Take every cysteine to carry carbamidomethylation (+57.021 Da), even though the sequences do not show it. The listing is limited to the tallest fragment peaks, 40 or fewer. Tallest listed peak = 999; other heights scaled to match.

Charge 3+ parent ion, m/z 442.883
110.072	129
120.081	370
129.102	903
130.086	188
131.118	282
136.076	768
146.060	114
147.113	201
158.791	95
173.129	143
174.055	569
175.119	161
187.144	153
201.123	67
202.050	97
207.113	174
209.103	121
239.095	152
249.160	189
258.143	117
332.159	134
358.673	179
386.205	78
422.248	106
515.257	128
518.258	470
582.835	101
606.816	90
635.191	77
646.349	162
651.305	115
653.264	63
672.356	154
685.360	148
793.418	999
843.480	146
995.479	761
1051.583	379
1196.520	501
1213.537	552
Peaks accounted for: 147.113 y1 +K | 518.258 y4 +DQQ | 646.349 y5 +K | 793.418 y6 +F | 995.479 y8 +SD | 1213.537 y9 +W[Dioxidation] | 332.159 b2 +LW[Dioxidation] | 129.102 y1-H2O | 130.086 y1-NH3 | 258.143 y2-NH3 | 386.205 y3-NH3 | 1196.520 y9-NH3 | 120.081 immonium F
Top hit: LW[Dioxidation]SDFKDQQK (probable, 90%)
Monoisotopic mass: 1325.6252 Da; Explained intensity: 53%; Bond coverage: 6 of 9; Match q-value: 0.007; Taxon: Homo sapiens; Observed mass: 1325.627 Da

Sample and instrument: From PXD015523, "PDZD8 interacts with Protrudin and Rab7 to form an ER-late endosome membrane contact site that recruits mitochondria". The sample is from Homo sapiens. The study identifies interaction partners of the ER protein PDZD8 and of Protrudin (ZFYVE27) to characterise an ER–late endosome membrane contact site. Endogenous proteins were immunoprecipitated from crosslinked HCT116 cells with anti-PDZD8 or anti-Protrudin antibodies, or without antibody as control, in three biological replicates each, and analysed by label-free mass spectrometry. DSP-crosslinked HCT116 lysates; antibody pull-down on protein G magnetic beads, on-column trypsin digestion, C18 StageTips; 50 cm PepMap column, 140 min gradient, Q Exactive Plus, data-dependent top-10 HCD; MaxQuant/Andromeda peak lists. Recorded for this sample: strain: HCT116; material: cells; treatment: DSP crosslinking; extract: immunoprecipitation, on-bead tryptic digest. The protein sample was treated with trypsin for digestion. Tandem mass spectra were obtained on Q Exactive Plus. Fragment peaks have been charge-reduced to 1+ wherever their charge could be determined.